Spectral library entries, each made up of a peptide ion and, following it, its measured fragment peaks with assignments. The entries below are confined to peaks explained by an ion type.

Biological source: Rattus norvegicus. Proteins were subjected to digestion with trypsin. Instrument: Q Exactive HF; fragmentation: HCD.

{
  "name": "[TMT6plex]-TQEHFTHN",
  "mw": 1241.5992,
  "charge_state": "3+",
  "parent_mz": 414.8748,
  "peaks": [[101.072,6,"imm. Q"],[102.056,8,"imm. E"],[110.072,100,"imm. H"],[120.081,7,"imm. F"],[133.061,25,"y(1)"],[230.171,17,"whole tag"],[239.115,6,"int TH"],[270.120,10,"y(2)"],[331.220,5,"b(1)"],[363.194,14,"b(4)++"],[371.169,5,"y(3)"],[409.200,7,"p-NH3+++"],[436.728,6,"b(5)++"],[459.279,11,"b(2)"],[478.246,6,"b(6)-H2O++"],[518.237,5,"y(4)"],[560.324,6,"a(3)"],[588.321,18,"b(3)"],[725.379,6,"b(4)"]]
}
Confidence in the match: firm, 99%

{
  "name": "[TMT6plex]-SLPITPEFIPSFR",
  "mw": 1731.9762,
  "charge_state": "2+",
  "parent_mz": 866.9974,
  "peaks": [[120.081,32,"imm. F"],[175.119,30,"y(1)"],[230.171,78,"whole tag"],[317.203,63,"b(1)"],[402.291,35,"a(2)"],[430.287,100,"b(2)"],[489.248,17,"y(4)-NH3"],[506.269,18,"y(4)"],[640.424,17,"b(4)"],[741.472,29,"b(5)"],[1303.707,75,"y(11)"]]
}
Confidence in the match: firm, 99%